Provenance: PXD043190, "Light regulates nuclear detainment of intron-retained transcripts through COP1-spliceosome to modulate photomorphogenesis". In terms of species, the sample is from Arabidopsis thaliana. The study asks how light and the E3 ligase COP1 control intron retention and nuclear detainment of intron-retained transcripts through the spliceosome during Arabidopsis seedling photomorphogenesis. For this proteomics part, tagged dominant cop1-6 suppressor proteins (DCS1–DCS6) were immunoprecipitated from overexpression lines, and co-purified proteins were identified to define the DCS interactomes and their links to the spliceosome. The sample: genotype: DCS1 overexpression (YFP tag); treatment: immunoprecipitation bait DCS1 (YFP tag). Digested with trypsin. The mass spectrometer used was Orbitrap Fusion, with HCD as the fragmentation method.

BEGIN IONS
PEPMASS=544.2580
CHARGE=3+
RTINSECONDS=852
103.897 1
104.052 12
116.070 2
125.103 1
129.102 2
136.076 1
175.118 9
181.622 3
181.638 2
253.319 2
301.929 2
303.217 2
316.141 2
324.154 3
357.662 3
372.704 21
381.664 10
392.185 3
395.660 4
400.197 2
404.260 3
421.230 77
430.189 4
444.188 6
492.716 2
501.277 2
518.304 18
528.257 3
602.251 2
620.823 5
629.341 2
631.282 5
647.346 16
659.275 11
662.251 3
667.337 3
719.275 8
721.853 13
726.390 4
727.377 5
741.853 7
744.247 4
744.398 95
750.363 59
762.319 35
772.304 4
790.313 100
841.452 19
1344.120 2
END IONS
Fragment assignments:
imm. M	104.052
y1	175.118
y2	303.217
internal PPE	324.154
y6++	372.704
b8++	395.660
internal RDGA	400.197
y3	404.260
y7++	421.230
b9++	444.188
b10++	492.716
y4-NH3	501.277
y4	518.304
y11++	620.823
y5-H2O	629.341
y5	647.346
b6	662.251
internal PPENTK	667.337
b7	719.275
y13++	721.853
y6-H2O	726.390
y6-NH3	727.377
y14-NH3++	741.853
y6	744.398
y14++	750.363
a8	762.319
b8-H2O	772.304
b8	790.313
y7	841.452
Proposed sequence: MGSDRDGAPPENTKR
Chance of being right: 0.99
Other possibilities: none found
Modifications: none
Molecular formula: C64H107N23O25S
Calculated monoisotopic mass: 1629.7529 Da
Mass error: -0.5 ppm
Matched intensity: 89%
Cleavages seen: 12 of 14